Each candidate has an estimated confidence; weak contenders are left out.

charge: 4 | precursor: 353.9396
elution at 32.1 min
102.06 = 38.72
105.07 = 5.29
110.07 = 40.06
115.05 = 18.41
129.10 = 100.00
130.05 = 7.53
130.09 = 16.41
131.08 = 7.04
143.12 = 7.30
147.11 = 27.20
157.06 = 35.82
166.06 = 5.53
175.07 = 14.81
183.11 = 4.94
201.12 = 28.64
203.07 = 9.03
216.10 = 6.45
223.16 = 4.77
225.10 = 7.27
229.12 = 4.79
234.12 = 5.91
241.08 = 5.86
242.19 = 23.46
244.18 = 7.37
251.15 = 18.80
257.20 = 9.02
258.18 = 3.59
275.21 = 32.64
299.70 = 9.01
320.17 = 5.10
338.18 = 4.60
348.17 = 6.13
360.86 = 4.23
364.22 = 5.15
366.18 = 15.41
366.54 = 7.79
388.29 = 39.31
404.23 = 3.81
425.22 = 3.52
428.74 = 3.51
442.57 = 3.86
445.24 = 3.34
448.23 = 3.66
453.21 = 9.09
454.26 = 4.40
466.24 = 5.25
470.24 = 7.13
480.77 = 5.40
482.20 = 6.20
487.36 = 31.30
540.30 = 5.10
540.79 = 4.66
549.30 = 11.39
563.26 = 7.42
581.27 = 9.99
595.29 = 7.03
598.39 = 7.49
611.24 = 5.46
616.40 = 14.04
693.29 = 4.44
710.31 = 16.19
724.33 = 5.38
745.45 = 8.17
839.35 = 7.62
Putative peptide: SDLHSQEEVLKK
Certainty: 99%
Alternatives: none close
Chemical formula: C60H101N17O22
Theoretical neutral mass: 1411.7307 Da
Cleavages seen: 10 of 11
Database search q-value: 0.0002
Protein match: RagB/SusD domain protein (PBR_1733, D8DW12)
Protein positions: 635-646
Stretches of unproven order: S5-Q6
Annotation:
immonium E: 102.06
immonium H: 110.07
y1-H2O: 129.10
y1-NH3: 130.09
y1: 147.11
a2: 175.07
DL-CO internal: 201.12
b2: 203.07
SQ internal: 216.10
LH-CO internal: 223.16
HS internal: 225.10
DL internal: 229.12
LK internal: 242.19
y4^2: 244.18
LH internal: 251.15
y2-H2O: 257.20
y2-NH3: 258.18
y2: 275.21
y5-H2O^2: 299.70
LHS-H2O internal: 320.17
LHS internal: 338.18
y6-H2O^2: 364.22
DLH internal: 366.18
y9^3: 366.54
y3: 388.29
y10^3: 404.23
a4: 425.22
y7-NH3^2: 428.74
y11^3: 442.57
b4: 453.21
LHSQ internal: 466.24
y8^2: 480.77
HSQE internal: 482.20
y4: 487.36
y9^2: 549.30
y5-H2O: 598.39
y5: 616.40
y6: 745.45

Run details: Derived from Segatella baroniae B14. Protein extraction, SDS-PAGE, in-gel tryptic digest, STAGE tips; nano-LC (C18, 110 min gradient) on Q Exactive HF-X, label-free quantification with MaxQuant. Sample details: strain: B14; material: cells; medium: M2-B. Digestion protease: trypsin. How were the ions fragmented? By HCD.